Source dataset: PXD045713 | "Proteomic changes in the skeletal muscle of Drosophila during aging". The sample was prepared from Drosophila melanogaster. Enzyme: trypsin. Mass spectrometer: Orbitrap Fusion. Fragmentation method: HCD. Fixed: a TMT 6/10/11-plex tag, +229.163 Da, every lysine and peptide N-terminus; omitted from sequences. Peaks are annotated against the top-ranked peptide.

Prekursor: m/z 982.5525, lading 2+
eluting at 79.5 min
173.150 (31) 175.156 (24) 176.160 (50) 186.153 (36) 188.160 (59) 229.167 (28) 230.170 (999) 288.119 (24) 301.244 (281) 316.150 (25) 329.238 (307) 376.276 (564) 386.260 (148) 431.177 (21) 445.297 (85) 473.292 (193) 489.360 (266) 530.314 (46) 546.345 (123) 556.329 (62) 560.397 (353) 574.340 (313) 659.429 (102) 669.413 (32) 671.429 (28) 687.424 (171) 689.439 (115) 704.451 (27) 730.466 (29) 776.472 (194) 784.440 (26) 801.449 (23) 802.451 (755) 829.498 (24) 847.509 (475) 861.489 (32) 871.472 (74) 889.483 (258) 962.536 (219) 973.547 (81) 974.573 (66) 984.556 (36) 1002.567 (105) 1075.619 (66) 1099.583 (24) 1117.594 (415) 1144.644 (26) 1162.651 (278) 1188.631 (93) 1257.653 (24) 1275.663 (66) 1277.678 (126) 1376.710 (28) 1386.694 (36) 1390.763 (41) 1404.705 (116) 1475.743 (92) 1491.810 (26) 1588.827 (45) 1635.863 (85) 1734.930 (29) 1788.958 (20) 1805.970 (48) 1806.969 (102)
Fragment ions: 376.276 y(1) | 489.360 y(2) | 560.397 y(3) | 689.439 y(4) | 776.472 y(5) | 847.509 y(6) | 962.536 y(7) | 1075.619 y(8) | 1162.651 y(9) | 1277.678 y(10) | 1390.763 y(11) | 1491.810 y(12) | 1635.863 y(14) | 329.238 b(1) | 386.260 b(2) | 473.292 b(3) | 574.340 b(4) | 687.424 b(5) | 802.451 b(6) | 889.483 b(7) | 1002.567 b(8) | 1117.594 b(9) | 1188.631 b(10) | 1275.663 b(11) | 1404.705 b(12) | 1475.743 b(13) | 1588.827 b(14) | 671.429 y(4)-H2O | 829.498 y(6)-H2O | 1144.644 y(9)-H2O | 556.329 b(4)-H2O | 669.413 b(5)-H2O | 784.440 b(6)-H2O | 871.472 b(7)-H2O | 984.556 b(8)-H2O | 1099.583 b(9)-H2O | 1257.653 b(11)-H2O | 1386.694 b(12)-H2O | 301.244 a(1) | 445.297 a(3) | 546.345 a(4) | 659.429 a(5) | 861.489 a(7) | 974.573 a(8) | 1376.710 a(12) | 973.547 precursor-H2O²⁺ | 288.119 int ASE | 316.150 int IDS | 431.177 int DSID | 230.170 whole tag
Candidates:
  VGSTIDSIDASEALK	very strong
Elemental formula: C79[13C]8H148N18[15N]2O30
Theoretical neutral mass: 1963.0879 Da
Mass error: +1.3 ppm
Intensity explained: 94%